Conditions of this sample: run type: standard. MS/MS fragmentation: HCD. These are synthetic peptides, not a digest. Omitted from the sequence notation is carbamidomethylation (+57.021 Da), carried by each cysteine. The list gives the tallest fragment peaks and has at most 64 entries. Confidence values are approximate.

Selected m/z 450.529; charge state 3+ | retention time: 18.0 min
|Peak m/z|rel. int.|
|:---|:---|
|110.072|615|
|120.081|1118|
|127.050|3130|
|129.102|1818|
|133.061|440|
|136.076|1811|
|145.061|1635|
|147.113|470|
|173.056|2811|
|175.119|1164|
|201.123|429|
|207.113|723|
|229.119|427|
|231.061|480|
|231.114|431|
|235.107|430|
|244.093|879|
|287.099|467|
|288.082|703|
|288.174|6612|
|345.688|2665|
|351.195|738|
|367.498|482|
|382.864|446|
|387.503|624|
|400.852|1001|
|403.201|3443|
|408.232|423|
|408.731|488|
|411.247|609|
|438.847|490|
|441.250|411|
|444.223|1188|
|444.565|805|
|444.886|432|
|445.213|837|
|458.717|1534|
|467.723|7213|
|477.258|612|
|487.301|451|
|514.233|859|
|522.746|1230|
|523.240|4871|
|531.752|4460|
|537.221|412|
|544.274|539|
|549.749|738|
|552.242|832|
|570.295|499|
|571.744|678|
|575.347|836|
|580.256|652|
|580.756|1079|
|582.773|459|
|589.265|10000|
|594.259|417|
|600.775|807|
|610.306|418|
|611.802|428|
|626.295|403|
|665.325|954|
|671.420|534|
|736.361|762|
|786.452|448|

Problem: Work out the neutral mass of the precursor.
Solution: Mass (neutral) 1348.565 Da, computed as (m/z − 1.00728) × 3.

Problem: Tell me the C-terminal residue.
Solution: Arginine, i.e. R.

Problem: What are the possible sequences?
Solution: GDDQEDDFPRR
Confidence in the match: 0.99
Alternative assignments: -

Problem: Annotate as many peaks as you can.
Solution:
mz,ion
120.081,imm(F)
145.061,a2
173.056,b2
175.119,y1
231.061,int. DD
244.093,int. DQ
288.082,b3
288.174,y4 2+
345.688,y5 2+
403.201,y6 2+
411.247,y3-NH3
458.717,y7-H2O 2+
467.723,y7 2+
522.746,y8-H2O 2+
523.240,y8-NH3 2+
531.752,y8 2+
580.256,y9-H2O 2+
580.756,y9-NH3 2+
589.265,y9 2+

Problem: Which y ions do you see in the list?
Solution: y1, y4, y5, y6, y7, y8 and y9.